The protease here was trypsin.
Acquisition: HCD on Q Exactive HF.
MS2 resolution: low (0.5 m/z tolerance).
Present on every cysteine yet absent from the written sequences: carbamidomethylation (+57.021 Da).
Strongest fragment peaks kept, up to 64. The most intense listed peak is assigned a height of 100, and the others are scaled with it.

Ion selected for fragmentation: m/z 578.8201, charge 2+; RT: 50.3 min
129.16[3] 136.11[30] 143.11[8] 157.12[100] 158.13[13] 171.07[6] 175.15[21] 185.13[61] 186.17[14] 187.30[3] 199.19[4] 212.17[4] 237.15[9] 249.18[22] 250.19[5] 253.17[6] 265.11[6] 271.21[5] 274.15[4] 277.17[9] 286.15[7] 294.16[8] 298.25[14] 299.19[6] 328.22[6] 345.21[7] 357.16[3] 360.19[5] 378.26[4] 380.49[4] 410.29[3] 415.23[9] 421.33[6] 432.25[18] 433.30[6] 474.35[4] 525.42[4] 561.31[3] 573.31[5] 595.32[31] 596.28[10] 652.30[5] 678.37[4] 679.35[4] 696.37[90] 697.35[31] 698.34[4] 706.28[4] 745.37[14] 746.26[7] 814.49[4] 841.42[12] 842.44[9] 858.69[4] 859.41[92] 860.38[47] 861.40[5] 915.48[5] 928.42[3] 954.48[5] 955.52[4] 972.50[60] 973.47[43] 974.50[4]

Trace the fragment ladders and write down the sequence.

The precursor has m/z 578.8201 and charge 2+, which gives a neutral mass of 1155.626 Da.

y ladder as read from the C-terminus, with water plus a proton (19.018) as the base:
y1 175.15: +156.13 = R
y3 345.21: +170.06 = a gap that may be A + V, or G + L/I (this step gives no order)
y4 432.25: +87.04 = S
y5 595.32: +163.07 = Y
y6 696.37: +101.05 = T
y7 859.41: +163.04 = Y
y8 972.50: +113.09 = L/I
From the end of the y ladder to the whole peptide (MH+): 184.13 = a gap that may be A + L/I, or P + S (this step gives no order)

Reading from the N-terminal end, the b series starts at a proton (1.007):
b2 185.13: +184.12 = a gap that may be A + L/I, or P + S (this step gives no order)
b3 298.25: +113.12 = L/I

These singly charged ions give only part of the sequence: [gap 184.12]LYTYS[gap 170.06]R. Each L may be isoleucine.

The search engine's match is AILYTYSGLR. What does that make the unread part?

184.12 = AI (calculated 184.121)
170.06 = GL (calculated 170.106)
Whole peptide: calculated 1155.629 Da, measured 1155.626.

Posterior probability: 0.99
Interpreted peaks: 136.11 imm Y; 157.12 a2 or y1-H2O; 175.15 y1; 185.13 b2; 271.21 y2-NH3; 298.25 b3; 328.22 y3-NH3; 345.21 y3; 415.23 y4-NH3; 432.25 y4; 595.32 y5; 596.28 y5 isotope; 678.37 y6-H2O; 696.37 y6; 697.35 y6 isotope; 841.42 y7-H2O or a8; 859.41 y7; 860.38 y7 isotope; 972.50 y8; 973.47 y8 isotope